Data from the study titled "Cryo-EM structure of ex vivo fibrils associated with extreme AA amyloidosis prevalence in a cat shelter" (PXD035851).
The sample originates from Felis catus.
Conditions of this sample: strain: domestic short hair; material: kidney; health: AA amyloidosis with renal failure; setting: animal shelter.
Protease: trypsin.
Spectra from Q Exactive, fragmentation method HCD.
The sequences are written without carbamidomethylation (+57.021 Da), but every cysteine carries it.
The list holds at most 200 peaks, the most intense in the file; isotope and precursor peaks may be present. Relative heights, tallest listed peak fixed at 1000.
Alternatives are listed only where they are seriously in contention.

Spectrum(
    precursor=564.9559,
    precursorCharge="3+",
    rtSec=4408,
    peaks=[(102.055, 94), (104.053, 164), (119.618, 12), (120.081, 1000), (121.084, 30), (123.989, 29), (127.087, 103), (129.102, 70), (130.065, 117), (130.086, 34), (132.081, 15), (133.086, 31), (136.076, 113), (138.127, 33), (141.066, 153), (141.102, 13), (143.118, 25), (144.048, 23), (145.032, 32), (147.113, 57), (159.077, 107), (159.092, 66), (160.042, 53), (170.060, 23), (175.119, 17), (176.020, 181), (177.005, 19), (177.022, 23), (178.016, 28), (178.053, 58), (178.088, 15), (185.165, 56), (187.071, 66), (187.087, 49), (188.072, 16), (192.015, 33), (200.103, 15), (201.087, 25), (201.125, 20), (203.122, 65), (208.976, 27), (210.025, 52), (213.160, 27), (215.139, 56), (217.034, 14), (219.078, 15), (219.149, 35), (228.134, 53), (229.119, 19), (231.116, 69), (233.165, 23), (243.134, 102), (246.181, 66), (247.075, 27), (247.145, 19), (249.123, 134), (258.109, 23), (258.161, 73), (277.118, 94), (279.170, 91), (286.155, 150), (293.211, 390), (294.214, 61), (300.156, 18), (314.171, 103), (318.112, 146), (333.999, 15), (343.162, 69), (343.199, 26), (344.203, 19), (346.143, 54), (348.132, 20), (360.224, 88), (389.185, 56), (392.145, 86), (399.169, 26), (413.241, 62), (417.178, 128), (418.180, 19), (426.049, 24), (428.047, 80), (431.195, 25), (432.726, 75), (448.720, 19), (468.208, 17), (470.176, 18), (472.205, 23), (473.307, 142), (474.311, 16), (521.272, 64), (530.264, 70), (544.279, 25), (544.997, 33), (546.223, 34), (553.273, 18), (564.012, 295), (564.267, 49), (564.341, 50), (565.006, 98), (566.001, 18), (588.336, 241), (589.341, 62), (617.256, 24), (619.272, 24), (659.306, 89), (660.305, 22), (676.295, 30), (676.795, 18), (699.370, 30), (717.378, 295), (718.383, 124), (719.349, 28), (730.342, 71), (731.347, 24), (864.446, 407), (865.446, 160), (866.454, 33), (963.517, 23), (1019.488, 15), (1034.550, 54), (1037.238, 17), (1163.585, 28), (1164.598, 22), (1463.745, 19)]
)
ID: ADMVIEAVFEDLNVK - very strong, 99%
Modifications: none | Elemental formula: C75H121N17O25S | Precursor mass error: +1.1 ppm | Order not fixed by the main ion series: A1-D2
Peaks accounted for: y1 147.113; y2 246.181; y3 360.224; y4 473.307; y5 588.336; y6 717.378; y7 864.446; y7^2 432.726; y8 963.517; y9 1034.550; y10 1163.585; b2 187.071; b3 318.112; b4 417.178; b5 530.264; b6 659.306; b7 730.342; y1-H2O 129.102; y1-NH3 130.086; y3-NH3 343.199; y5-NH3^2 286.155; y6-H2O 699.370; b4-H2O 399.169; a2 159.077; a4 389.185; int(VI-CO) 185.165; int(EA) 201.087; int(DL-CO) 201.125; int(MV-CO) 203.122; int(VI) 213.160; int(IE-CO) 215.139; int(DM-CO) 219.078; int(VF-CO) 219.149; int(LN) 228.134; int(DL) 229.119; int(MV) 231.116; int(IE) 243.134; int(DM) 247.075; int(VF) 247.145; int(FE-CO) 249.123; int(FE) 277.118; int(EAV) 300.156; int(IEA) 314.171; int(DLN) 343.162; int(DMV) 346.143; int(FED) 392.145; int(VIEA) 413.241; int(EDLN) 472.205; Imm-E 102.055; Imm-M 104.053; Imm-F 120.081; Imm-F+i 121.084; b4+i 418.180; y4+i 474.311; y5+i 589.341; b6+i 660.305; y6+i 718.383; b7+i 731.347; y7+i 865.446; y7+2i 866.454; y10+i 1164.598